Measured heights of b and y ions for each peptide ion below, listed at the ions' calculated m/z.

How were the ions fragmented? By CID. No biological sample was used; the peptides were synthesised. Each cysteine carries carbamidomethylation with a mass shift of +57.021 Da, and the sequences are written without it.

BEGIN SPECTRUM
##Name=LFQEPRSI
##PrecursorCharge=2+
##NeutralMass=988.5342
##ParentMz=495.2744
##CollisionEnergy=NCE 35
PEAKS
729.389; 100 <y6>,
472.288; 72 <y4>,
601.330; 51 <y5>,
365.198; 46 <y6++>,
261.160; 33 <b2>,
518.261; 23 <b4>,
389.218; 21 <b3>,
438.732; 20 <y7++>,
236.648; 6 <y4++>,
429.727; 6 <b7++>,
876.457; 3 <y7>,
219.134; 2 <y2>,
375.235; 2 <y3>,
771.415; 2 <b6>,
858.447; 1 <b7>
END SPECTRUM

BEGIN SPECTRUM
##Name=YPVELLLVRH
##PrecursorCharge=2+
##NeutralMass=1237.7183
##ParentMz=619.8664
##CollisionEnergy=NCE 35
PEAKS
1083.656; 100 <b9>,
602.318; 95 <b5>,
637.414; 60 <y5>,
538.335; 51 <y9++>,
542.332; 50 <b9++>,
879.541; 50 <y7>,
411.246; 49 <y3>,
489.234; 49 <b4>,
524.330; 49 <y4>,
750.498; 36 <y6>,
978.609; 32 <y8>,
261.123; 30 <b2>,
312.178; 25 <y2>,
360.192; 23 <b3>,
489.808; 20 <y8++>,
927.555; 19 <b8>,
828.487; 14 <b7>,
715.403; 10 <b6>,
319.211; 7 <y5++>,
375.753; 4 <y6++>
END SPECTRUM

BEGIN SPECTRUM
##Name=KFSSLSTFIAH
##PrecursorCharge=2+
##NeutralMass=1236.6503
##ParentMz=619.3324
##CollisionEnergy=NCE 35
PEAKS
1082.588; 100 <b10>,
1109.563; 47 <y10>,
962.494; 41 <y9>,
1011.551; 38 <b9>,
555.285; 27 <y10++>,
588.314; 25 <y5>,
675.346; 25 <y6>,
227.114; 18 <y2>,
563.319; 15 <b5>,
875.462; 14 <y8>,
487.266; 13 <y4>,
788.430; 12 <y7>,
898.467; 12 <b8>,
276.171; 9 <b2>,
506.279; 9 <b9++>,
751.398; 9 <b7>,
340.198; 7 <y3>,
650.351; 7 <b6>,
450.235; 6 <b4>,
481.751; 6 <y9++>,
363.203; 5 <b3>,
325.679; 4 <b6++>,
376.203; 3 <b7++>,
438.235; 3 <y8++>,
449.737; 2 <b8++>,
282.163; 1 <b5++>
END SPECTRUM

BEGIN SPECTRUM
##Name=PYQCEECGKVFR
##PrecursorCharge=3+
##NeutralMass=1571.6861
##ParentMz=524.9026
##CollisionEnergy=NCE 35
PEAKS
656.792; 100 <y10++>,
738.324; 79 <y11++>,
592.763; 65 <y9++>,
383.705; 20 <y6++>,
261.123; 17 <b2>,
421.256; 15 <y3>,
389.182; 12 <b3>,
448.226; 12 <y7++>,
606.372; 11 <y5>,
512.748; 9 <y8++>,
678.255; 7 <b5>,
766.403; 7 <y6>,
322.187; 6 <y2>,
807.298; 6 <b6>,
303.690; 5 <y5++>,
549.351; 5 <y4>,
895.445; 4 <y7>,
175.119; 2 <y1>,
1024.488; 2 <y8>,
1184.519; 2 <y9>,
275.179; 1 <y4++>,
626.260; 1 <b10++>,
699.794; 1 <b11++>
END SPECTRUM

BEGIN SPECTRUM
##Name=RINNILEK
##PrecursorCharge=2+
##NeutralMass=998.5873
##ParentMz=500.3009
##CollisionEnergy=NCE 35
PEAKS
724.446; 100 <b6>,
853.489; 84 <b7>,
611.362; 62 <b5>,
276.155; 20 <y2>,
389.239; 18 <y3>,
147.113; 9 <y1>,
306.185; 7 <b5++>,
384.235; 5 <b3>,
843.493; 4 <y7>,
616.366; 3 <y5>,
730.409; 3 <y6>,
362.727; 2 <b6++>,
270.192; 1 <b2>,
427.248; 1 <b7++>
END SPECTRUM

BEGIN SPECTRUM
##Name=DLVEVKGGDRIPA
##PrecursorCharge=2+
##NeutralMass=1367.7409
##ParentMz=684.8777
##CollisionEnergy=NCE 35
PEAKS
813.458; 100 <y8>,
1182.648; 71 <b11>,
456.293; 64 <y4>,
457.229; 64 <b4>,
627.364; 63 <y12++>,
912.526; 45 <y9>,
571.320; 38 <y5>,
913.463; 37 <b9>,
628.341; 33 <y6>,
556.298; 30 <b5>,
328.187; 29 <b3>,
1041.569; 27 <y10>,
229.118; 26 <b2>,
591.828; 25 <b11++>,
535.285; 16 <b10++>,
521.288; 13 <y10++>,
640.354; 13 <b12++>,
741.414; 9 <b7>,
1069.564; 9 <b10>,
407.233; 7 <y8++>,
300.192; 4 <y3>,
1140.637; 4 <y11>,
798.436; 3 <b8>,
342.700; 2 <b6++>,
371.211; 2 <b7++>
END SPECTRUM

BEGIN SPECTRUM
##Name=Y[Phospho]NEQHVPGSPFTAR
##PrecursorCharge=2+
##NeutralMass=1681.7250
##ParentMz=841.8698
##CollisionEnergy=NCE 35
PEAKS
832.431; 100 <y8>,
851.308; 31 <b6>,
752.240; 22 <b5>,
591.325; 12 <y5>,
931.500; 10 <y9>,
1068.558; 7 <y10>,
735.378; 6 <y7>,
1092.415; 4 <b9>,
487.122; 3 <b3>,
663.333; 3 <y12++>,
668.772; 3 <b11++>,
678.357; 3 <y6>,
347.204; 2 <y3>,
358.080; 2 <b2>,
494.272; 2 <y4>,
598.812; 2 <y11++>,
615.181; 2 <b4>,
719.295; 2 <b12++>,
754.814; 2 <b13++>,
948.361; 2 <b7>,
1005.383; 2 <b8>,
1196.617; 2 <y11>,
1508.621; 2 <b13>,
720.355; 1 <y13++>,
1336.536; 1 <b11>
END SPECTRUM

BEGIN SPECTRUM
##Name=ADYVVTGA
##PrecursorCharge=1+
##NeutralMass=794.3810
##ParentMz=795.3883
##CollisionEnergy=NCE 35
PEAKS
548.271; 100 <b5>,
649.319; 81 <b6>,
706.341; 51 <b7>,
449.203; 42 <b4>,
350.135; 12 <b3>,
347.193; 8 <y4>,
446.261; 3 <y5>,
609.324; 3 <y6>
END SPECTRUM

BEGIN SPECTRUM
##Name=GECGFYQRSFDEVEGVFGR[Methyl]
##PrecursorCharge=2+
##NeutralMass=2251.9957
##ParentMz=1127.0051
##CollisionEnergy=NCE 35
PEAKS
1347.542; 100 <b11>,
906.468; 92 <y8>,
1033.973; 65 <y17++>,
549.314; 21 <y5>,
1704.696; 19 <b14>,
777.425; 14 <y7>,
1476.585; 13 <b12>,
1255.595; 12 <y11>,
998.415; 6 <b8>,
953.958; 5 <y16++>,
1021.495; 5 <y9>,
1098.494; 5 <y18++>,
1575.653; 5 <b13>,
1860.786; 5 <b16>,
678.357; 4 <y6>,
1168.563; 4 <y10>,
1004.431; 3 <b17++>,
1232.515; 3 <b10>,
393.224; 2 <y3>,
551.192; 2 <b5>,
706.352; 2 <y12++>,
881.362; 2 <b15++>,
925.447; 2 <y15++>,
1085.447; 2 <b9>,
1761.717; 2 <b15>,
770.381; 1 <y13++>,
852.852; 1 <b14++>
END SPECTRUM

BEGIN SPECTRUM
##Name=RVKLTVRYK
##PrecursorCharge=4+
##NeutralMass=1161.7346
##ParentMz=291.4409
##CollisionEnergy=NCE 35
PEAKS
333.700; 100 <y5++>,
390.242; 72 <y6++>,
128.592; 42 <b2++>,
260.497; 38 <y6+++>,
384.272; 36 <b3>,
256.177; 35 <b2>,
249.182; 22 <b4++>,
339.550; 22 <b8+++>,
283.176; 18 <y4++>,
285.196; 11 <b7+++>,
427.290; 5 <b7++>,
466.277; 5 <y3>,
147.113; 4 <y1>,
299.705; 4 <b5++>,
336.218; 4 <y8+++>,
192.640; 2 <b3++>,
303.196; 2 <y7+++>,
310.176; 2 <y2>,
454.290; 2 <y7++>,
565.346; 2 <y4>
END SPECTRUM

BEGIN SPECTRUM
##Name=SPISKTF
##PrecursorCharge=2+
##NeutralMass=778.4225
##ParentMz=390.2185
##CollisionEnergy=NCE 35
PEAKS
346.703; 100 <y6++>,
595.345; 66 <y5>,
482.261; 61 <y4>,
298.176; 42 <b3>,
185.092; 26 <b2>,
614.351; 11 <b6>,
166.086; 8 <y1>,
513.303; 7 <b5>,
267.134; 6 <y2>,
395.229; 4 <y3>,
692.398; 2 <y6>,
307.679; 1 <b6++>
END SPECTRUM

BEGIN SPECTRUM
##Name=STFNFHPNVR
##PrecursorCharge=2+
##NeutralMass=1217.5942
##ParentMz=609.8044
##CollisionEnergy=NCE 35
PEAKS
485.283; 100 <y4>,
622.342; 42 <y5>,
515.765; 39 <y8++>,
734.326; 36 <b6>,
769.410; 16 <y6>,
597.267; 9 <b5>,
883.453; 9 <y7>,
274.187; 8 <y2>,
442.230; 8 <y7++>,
945.421; 7 <b8>,
566.288; 5 <y9++>,
311.675; 4 <y5++>,
450.198; 4 <b4>,
1044.490; 4 <b9>,
388.230; 3 <y3>,
1030.522; 3 <y8>,
385.209; 2 <y6++>,
831.378; 2 <b7>,
175.119; 1 <y1>,
189.087; 1 <b2>
END SPECTRUM

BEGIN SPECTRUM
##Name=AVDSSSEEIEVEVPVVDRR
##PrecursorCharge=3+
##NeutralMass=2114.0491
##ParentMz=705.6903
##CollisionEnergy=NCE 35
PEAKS
972.979; 100 <y17++>,
828.434; 23 <y14++>,
915.466; 21 <y16++>,
871.950; 15 <y15++>,
644.384; 5 <y5>,
655.875; 4 <y11++>,
720.396; 4 <y12++>,
373.172; 3 <b4>,
599.333; 3 <y10++>,
784.918; 3 <y13++>,
286.140; 2 <b3>,
371.222; 2 <y6++>,
420.756; 2 <y7++>,
460.204; 2 <b5>,
534.812; 2 <y9++>,
676.278; 2 <b7>,
840.505; 2 <y7>,
545.315; 1 <y4>,
970.976; 1 <b18++>
END SPECTRUM

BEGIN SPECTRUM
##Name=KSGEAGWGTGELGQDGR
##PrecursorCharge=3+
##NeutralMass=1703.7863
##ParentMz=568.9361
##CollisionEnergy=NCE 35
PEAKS
532.247; 100 <y5>,
587.280; 47 <b12++>,
530.738; 36 <b11++>,
645.331; 30 <y6>,
323.169; 14 <y6++>,
475.226; 14 <y4>,
615.791; 12 <b13++>,
588.276; 11 <y11++>,
716.336; 10 <b7>,
495.236; 9 <y10++>,
679.820; 9 <b14++>,
737.334; 9 <b15++>,
1060.469; 9 <b11>,
347.167; 8 <y3>,
831.396; 8 <y8>,
466.217; 6 <b10++>,
774.374; 6 <y7>,
874.405; 6 <b9>,
232.140; 5 <y2>,
416.201; 5 <y8++>,
473.235; 4 <b5>,
773.358; 4 <b8>,
402.198; 3 <b4>,
437.706; 3 <b9++>,
616.786; 3 <y12++>,
932.443; 3 <y9>,
238.117; 2 <y4++>,
358.672; 2 <b7++>,
652.305; 2 <y13++>,
931.427; 2 <b10>,
989.465; 2 <y10>,
387.182; 1 <b8++>,
788.853; 1 <y16++>
END SPECTRUM